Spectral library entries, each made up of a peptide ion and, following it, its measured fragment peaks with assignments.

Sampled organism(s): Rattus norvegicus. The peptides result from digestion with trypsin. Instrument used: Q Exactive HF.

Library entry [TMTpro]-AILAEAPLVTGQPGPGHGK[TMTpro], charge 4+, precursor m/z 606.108
110.07 2 imm H
155.08 1 int. PG
169.10 2 int. AP
173.09 1 int. AE-CO
183.15 17 int. PL-CO
201.09 8 int. AE
201.12 3 int. VT
211.14 17 int. PL
230.17 2
282.18 1 int. APL
287.14 2 int. TGQ
305.21 2 tag ion
309.16 1 int. PGPG
310.21 5 int. PLV
348.26 2 a1
376.25 9 b1
386.20 1 int. VTGQ
411.26 2 int. PLVT
418.22 2
446.22 4 int. PGPGH
451.32 3 y1
461.34 2 a2
476.78 2
485.31 3
489.34 25 b2
497.27 1
508.34 16 y2
532.30 2
574.43 1 a3
596.34 3 int. PLVTGQ
601.42 2
602.42 45 b3
645.40 10 y3
673.46 46 b4
702.42 3 y4
774.50 3 a5
781.46 1
793.41 4
797.43 1
798.43 2
799.48 19 y5
801.50 1
802.50 43 b5
845.54 1 a6
856.50 14 y6
873.54 34 b6
935.54 6
953.55 100 y7
1064.58 5 y8-NH3
1084.56 3
1121.60 2 y9-NH3
1138.63 11 y9
1178.61 1
1183.63 2
1221.65 4
1239.68 26 y10
1320.73 4 y11-H2O
1338.75 21 y11
1388.74 2
1392.76 3
1433.81 2 y12-H2O
1451.83 9 y12
1530.87 4 y13-H2O
1548.88 20 y13
Conf.: 99%